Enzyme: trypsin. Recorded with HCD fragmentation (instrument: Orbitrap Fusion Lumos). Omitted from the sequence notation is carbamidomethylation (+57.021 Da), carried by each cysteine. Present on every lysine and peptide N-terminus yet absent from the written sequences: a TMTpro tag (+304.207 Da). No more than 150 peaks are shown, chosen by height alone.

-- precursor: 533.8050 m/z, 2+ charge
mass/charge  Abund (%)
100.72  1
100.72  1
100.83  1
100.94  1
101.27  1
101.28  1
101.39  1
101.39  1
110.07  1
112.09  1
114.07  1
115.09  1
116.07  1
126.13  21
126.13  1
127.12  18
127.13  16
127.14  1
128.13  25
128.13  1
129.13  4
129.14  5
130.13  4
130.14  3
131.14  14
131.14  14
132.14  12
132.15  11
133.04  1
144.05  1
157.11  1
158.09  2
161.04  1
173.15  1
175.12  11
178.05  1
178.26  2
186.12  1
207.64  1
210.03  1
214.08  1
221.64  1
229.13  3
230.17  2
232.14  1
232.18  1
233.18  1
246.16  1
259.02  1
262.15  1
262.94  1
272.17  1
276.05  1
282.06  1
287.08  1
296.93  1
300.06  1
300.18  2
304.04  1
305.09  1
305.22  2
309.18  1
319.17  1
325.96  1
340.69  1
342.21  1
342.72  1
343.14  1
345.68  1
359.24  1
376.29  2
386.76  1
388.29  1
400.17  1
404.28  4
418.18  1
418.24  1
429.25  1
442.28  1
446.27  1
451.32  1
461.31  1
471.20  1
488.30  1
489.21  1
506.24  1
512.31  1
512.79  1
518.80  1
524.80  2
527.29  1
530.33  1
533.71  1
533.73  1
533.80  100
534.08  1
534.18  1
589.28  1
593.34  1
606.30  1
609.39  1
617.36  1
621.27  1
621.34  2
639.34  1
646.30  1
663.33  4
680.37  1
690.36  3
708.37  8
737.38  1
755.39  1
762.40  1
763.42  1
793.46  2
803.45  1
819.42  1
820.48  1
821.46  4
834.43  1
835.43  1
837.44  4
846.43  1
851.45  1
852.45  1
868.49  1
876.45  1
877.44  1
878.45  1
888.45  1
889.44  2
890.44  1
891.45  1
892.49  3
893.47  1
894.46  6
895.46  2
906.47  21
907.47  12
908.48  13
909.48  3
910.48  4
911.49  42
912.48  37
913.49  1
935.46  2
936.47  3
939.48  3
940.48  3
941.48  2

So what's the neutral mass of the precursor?
1065.595 Da, i.e. (m/z − 1.00728) × 2.

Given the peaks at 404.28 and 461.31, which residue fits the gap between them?
For a gap of 57.03, the match is glycine (G), with residue mass 57.02.

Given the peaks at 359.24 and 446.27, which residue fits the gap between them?
Gap of 87.03 observed, consistent with residue mass 87.03 for serine (S).

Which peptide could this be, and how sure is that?
#1 VGCSIAR	99%

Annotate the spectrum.
175.12 -> y1, 246.16 -> y2, 359.24 -> y3, 446.27 -> y4, 606.30 -> y5, 663.33 -> y6, 404.28 -> b1, 461.31 -> b2, 621.34 -> b3, 708.37 -> b4, 821.46 -> b5, 892.49 -> b6, 157.11 -> y1-18, 158.09 -> y1-17, 229.13 -> y2-17, 342.21 -> y3-17, 429.25 -> y4-17, 589.28 -> y5-17, 646.30 -> y6-17, 690.36 -> b4-18, 803.45 -> b5-18, 376.29 -> a1, 593.34 -> a3, 680.37 -> a4, 793.46 -> a5, 524.80 -> p-18^2, 533.80 -> p^2, 287.08 -> internal GCS-18, 305.09 -> internal GCS, 418.18 -> internal GCSI, 112.09 -> Imm-R-17, 133.04 -> Imm-C(cam), 305.22 -> cleaved tag, 126.13 -> tag reporter, 126.13 -> tag reporter, 127.12 -> tag reporter, 127.13 -> tag reporter, 127.14 -> tag reporter, 128.13 -> tag reporter, 128.13 -> tag reporter, 129.13 -> tag reporter, 129.14 -> tag reporter, 130.13 -> tag reporter, 130.14 -> tag reporter, 131.14 -> tag reporter, 131.14 -> tag reporter, 132.14 -> tag reporter, 132.15 -> tag reporter